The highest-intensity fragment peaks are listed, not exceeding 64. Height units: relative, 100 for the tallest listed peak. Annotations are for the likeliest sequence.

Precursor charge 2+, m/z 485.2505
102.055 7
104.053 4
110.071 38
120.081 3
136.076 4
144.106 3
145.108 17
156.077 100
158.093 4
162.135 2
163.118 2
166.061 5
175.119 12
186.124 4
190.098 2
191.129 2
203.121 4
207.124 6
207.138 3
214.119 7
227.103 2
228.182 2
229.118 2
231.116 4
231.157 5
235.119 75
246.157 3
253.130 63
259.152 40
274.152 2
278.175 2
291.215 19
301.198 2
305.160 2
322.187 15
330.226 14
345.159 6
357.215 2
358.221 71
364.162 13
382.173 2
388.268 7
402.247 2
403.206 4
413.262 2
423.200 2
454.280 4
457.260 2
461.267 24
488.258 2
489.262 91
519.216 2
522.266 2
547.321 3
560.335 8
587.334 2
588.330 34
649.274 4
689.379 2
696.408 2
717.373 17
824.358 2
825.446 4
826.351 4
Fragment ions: y(1) +H (156.08) | y(2) +P (253.13) | y(3) +E (382.17) | b(1) +[iTRAQ4plex]-N (259.15) | b(2) +V (358.22) | b(3) +M (489.26) | b(4) +V (588.33) | b(5) +E (717.37) | y(2)-H2O (235.12) | y(3)-H2O (364.16) | a(1) (231.16) | a(2) (330.23) | a(3) (461.27) | a(4) (560.34) | a(5) (689.38) | internal VM-CO (203.12) | internal EP (227.10) | internal VE (229.12) | internal VM (231.12) | immonium E (102.06) | immonium M (104.05) | immonium H (110.07) | cleaved tag (145.11)
Best hit: [iTRAQ4plex]-NVMVEPH 98%
Modifications: an iTRAQ 4-plex tag on the N-terminus; Formula: C39[13C]3H68N11[15N]O12S; Share of listed intensity explained: 80%; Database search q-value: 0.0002; From protein: rRNA 2'-O-methyltransferase fibrillarin (Fbl, P35550); Residues: 91-97; Organism: Mus musculus; Observed mass: 968.486 Da; Order not shown by the fragments: none

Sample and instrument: The sample was sourced from Mus musculus. The proteins had been digested by trypsin. MS used: Q Exactive.